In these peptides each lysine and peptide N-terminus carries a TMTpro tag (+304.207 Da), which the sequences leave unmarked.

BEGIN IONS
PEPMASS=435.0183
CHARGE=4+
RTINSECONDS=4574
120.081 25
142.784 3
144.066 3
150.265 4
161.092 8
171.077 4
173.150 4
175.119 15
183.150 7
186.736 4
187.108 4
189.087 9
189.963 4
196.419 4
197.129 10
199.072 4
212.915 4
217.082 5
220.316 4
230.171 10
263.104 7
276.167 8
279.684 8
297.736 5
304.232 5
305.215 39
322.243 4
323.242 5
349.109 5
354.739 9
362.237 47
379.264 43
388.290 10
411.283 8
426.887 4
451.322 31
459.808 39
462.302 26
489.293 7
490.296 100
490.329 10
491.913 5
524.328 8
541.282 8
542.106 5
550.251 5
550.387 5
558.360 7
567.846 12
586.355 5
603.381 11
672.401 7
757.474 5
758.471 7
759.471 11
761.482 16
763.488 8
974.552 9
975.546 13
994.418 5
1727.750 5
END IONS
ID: GQISEPLKTR
Chance of being right: 99%
Theoretical neutral mass: 1736.0442 Da
Precursor error: -0.0 ppm
Matched intensity: 49%
Cleavages seen: 9 of 9
Stretches of unproven order: none
Assignments:
b2: 490.296
b1: 362.237
tag ion: 305.215
y5++: 459.808
a2: 462.302
y1: 175.119
y7++: 567.846
b3: 603.381
y3++: 354.739
internal-SE-CO: 189.087
y6++: 524.328
y4++: 411.283
y2: 276.167
b4-H2O: 672.401
b3-NH3: 586.355
internal-SE: 217.082
internal-SE-H2O: 199.072

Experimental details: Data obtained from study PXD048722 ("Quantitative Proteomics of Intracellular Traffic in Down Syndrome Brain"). Species sampled: Mus musculus. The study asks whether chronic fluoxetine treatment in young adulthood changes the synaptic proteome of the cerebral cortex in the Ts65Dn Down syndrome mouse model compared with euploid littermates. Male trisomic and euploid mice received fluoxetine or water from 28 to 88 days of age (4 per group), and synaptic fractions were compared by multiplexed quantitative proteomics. Sample details: strain: Ts65Dn x B6C3F1 offspring; material: cerebral cortex synaptic fraction; extract: Triton-insoluble synaptic fraction. Proteolysis: trypsin. MS/MS acquired on Orbitrap Fusion.